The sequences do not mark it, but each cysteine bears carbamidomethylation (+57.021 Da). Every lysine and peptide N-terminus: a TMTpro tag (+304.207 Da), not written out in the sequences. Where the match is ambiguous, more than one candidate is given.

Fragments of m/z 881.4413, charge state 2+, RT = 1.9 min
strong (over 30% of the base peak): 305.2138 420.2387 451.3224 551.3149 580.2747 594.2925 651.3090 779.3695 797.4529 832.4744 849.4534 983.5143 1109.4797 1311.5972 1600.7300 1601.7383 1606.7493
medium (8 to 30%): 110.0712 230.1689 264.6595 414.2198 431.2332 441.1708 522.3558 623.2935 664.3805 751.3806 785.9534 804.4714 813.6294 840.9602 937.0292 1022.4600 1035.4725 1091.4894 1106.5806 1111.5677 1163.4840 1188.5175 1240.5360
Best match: N[Deamidated]CAQGEGSMAK [very high]
Formula: C59[13C]14H122N16[15N]4O25S2
Error: -0.1 ppm
Share of listed intensity explained: 49%
Backbone bonds with an ion: 9 of 10
Source protein: (E3-independent) E2 ubiquitin-conjugating enzyme (UBE2O, Q9C0C9)
Taxon: Homo sapiens
Measured neutral mass: 1760.868 Da
Residues whose order the peaks leave open: G5-E6
Annotated peaks: 305.2138 -> tag ion; 420.2387 -> b1; 451.3224 -> y1; 522.3558 -> y2; 580.2747 -> b2; 651.3090 -> b3; 779.3695 -> b4; 797.4529 -> y5; 983.5143 -> y7; 1022.4600 -> b7; 1091.4894 -> b8-18; 1109.4797 -> b8; 1111.5677 -> y8; 1240.5360 -> b9

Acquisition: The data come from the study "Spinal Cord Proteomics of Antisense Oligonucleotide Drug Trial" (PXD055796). Origin (species): Homo sapiens. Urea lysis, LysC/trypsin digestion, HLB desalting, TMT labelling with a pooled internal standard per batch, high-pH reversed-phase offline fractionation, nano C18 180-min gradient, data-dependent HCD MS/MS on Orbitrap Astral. The sample: run type: fraction series; material: spinal cord tissue; extract: high-pH reversed-phase peptide fraction; fraction: 55. Cleavage enzyme: trypsin. The spectra come from Orbitrap Astral, and fragmentation was by HCD.